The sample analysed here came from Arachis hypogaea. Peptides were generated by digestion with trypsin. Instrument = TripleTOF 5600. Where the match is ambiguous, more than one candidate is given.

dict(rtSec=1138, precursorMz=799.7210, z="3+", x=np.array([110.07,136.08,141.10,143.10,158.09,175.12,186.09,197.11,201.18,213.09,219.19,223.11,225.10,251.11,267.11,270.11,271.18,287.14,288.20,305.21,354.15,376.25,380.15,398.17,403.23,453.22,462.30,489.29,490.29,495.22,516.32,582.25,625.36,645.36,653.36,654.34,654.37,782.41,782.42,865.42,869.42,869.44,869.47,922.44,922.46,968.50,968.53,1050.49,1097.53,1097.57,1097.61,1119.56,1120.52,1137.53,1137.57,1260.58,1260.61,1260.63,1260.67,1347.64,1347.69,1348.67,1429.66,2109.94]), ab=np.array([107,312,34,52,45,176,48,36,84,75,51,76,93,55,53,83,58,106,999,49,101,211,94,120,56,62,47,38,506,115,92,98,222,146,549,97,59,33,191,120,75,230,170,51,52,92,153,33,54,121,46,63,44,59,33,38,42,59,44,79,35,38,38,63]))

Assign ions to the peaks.
y1 +R at 175.12; y2 +L at 288.20; y3 +D at 403.23; y4 +I at 516.32; y5 +E at 645.36; y6 +H at 782.42; y7 +S at 869.44; y8 +V at 968.53; y9 +E at 1097.57; y10 +Y at 1260.63; y11 +S at 1347.64; b1 +(itraq8)-A at 376.25; b2 +N at 490.29; b3 +Y at 653.36; b5 +PD at 865.42; b6 +G at 922.46; b8 +QS at 1137.53; b10 +YE at 1429.66; b16 at 2109.94; y1-NH3 at 158.09; y2-NH3 at 271.18; b8-H2O at 1119.56; b8-NH3 at 1120.52; a2 at 462.30; a3 at 625.36; int(GQ) at 186.09; int(PD) at 213.09; int(SH) at 225.10; int(HE) at 267.11; int(PDG) at 270.11; int(SYE) at 380.15; int(PDGQ) at 398.17; int(HEID) at 495.22; H immonium at 110.07; Y immonium at 136.08; intact tag at 305.21

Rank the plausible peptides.
(itraq8)-ANYPDGQSYEVSHEIDLR
Chance of being right: 99%
Alternative assignments: n/a

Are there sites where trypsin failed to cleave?
Zero missed sites.

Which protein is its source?
Alpha-methyl-mannoside-specific lectin (Ahy_B09g098980, A0A444XTG3), residues 206 to 223; number of other genes with the same peptide: 1.

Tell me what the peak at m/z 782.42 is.
For m/z 782.42, the assignment is y6: the last 6 residues (HEIDLR), charge 1+.

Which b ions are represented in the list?
b1, b2, b3, b5, b6, b8, b10 and b16.